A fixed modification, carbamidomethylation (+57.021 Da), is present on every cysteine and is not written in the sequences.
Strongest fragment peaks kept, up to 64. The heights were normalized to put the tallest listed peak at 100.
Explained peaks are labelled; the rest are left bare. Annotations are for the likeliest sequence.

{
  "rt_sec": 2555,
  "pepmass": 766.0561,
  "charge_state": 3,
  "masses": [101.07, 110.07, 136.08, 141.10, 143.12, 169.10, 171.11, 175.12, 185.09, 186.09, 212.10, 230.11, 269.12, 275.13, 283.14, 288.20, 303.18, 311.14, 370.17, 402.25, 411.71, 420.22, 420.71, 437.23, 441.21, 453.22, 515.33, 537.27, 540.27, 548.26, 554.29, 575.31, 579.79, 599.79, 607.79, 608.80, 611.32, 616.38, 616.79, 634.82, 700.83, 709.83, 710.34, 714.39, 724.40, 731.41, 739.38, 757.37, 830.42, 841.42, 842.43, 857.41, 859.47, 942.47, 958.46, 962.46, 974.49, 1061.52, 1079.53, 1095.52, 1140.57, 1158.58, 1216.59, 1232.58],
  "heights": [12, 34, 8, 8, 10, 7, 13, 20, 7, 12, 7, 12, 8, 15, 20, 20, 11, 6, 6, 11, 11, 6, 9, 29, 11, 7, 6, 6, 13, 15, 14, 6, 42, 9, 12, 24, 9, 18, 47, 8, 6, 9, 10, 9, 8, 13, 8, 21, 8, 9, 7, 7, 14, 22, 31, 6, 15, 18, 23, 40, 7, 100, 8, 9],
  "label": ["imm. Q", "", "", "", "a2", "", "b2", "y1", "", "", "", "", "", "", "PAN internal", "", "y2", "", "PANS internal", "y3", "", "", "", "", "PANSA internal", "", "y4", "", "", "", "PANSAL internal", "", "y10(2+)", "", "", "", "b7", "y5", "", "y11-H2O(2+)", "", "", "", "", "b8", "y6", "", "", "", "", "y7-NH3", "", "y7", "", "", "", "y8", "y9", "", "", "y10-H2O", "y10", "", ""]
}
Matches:
1. VAPANSALGQTQPSDQDTLVQR | 99%
Chemical formula: C95H158N30O36; Calculated monoisotopic mass: 2295.1455 Da; Matched intensity: 41%; Protein's organism: Homo sapiens; Neutral mass: 2295.146 Da

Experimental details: Organism: Homo sapiens. Experimental condition: material: kidney tissue; method: LC-MS/MS, Q Exactive HF. Fragmentation technique: HCD.